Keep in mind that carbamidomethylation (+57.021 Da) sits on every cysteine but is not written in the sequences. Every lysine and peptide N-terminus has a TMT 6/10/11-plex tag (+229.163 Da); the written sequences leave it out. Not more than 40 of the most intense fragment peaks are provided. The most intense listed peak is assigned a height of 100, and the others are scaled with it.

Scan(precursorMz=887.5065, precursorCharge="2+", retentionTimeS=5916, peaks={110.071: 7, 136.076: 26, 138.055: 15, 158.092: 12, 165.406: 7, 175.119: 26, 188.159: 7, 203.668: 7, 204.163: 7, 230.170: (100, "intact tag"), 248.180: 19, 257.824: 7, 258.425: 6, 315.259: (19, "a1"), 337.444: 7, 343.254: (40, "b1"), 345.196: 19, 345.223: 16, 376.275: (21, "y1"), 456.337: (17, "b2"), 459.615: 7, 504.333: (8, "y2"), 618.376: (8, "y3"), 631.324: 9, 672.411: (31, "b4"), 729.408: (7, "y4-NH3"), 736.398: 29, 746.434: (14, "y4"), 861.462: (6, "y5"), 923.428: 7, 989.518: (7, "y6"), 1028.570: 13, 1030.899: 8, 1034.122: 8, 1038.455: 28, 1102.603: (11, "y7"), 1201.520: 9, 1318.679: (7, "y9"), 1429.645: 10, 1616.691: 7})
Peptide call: LITDLQDQNQK (99%)
Chemical formula: C71[13C]8H134N18[15N]2O25
Explained intensity: 48%
Protein: Kinesin-1 heavy chain (Kif5b, Q61768)
Protein positions: 729-739
Organism: Mus musculus
Precursor neutral mass: 1772.998 Da

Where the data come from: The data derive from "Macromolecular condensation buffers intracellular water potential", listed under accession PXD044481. Sampled organism(s): Mus musculus. Conditions of this sample: material: primary lung fibroblasts; tmt channels: control, hypoosmotic, hyperosmotic, low temperature, high temperature (duplicates) mixed in one run. Digestion protease: trypsin. Fragment spectra were generated by HCD and measured on Q Exactive.